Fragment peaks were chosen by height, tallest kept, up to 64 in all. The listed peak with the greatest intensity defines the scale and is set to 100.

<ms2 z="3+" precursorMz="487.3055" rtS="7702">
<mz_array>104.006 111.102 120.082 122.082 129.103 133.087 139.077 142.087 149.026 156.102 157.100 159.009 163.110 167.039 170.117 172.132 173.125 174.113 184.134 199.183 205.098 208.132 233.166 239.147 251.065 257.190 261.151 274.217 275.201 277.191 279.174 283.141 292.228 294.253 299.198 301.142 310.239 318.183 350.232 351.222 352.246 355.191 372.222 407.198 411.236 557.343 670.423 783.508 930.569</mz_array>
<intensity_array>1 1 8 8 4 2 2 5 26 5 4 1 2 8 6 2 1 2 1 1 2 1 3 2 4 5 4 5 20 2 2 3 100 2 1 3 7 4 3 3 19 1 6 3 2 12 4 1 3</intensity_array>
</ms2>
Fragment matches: y(5) 557.343 | y(5)++ 279.174 | y(6) +L 670.423 | y(7) +L 783.508 | y(8) +F 930.569 | b(2) +VG 157.100 | a(2) 129.103 | immonium F 120.082
Best match: VGFLLFLLPGQKK 90%
Modified residues: none
Monoisotopic mass: 1458.8963 Da
Precursor mass error: -1.1 ppm
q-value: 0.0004
Observed mass: 1458.895 Da
Order not shown by the fragments: V1-G2, F3-L5, P9-K13

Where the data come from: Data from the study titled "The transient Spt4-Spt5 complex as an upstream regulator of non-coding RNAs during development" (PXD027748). Source organism: Paramecium tetraurelia. Conditions of this sample: material: whole-cell extract; time: beginning of sexual cycle (meiosis); medium: WGP medium, then starved; extract: anti-FLAG immunoprecipitate. Proteolysis was carried out with trypsin. Source instrument: Q Exactive.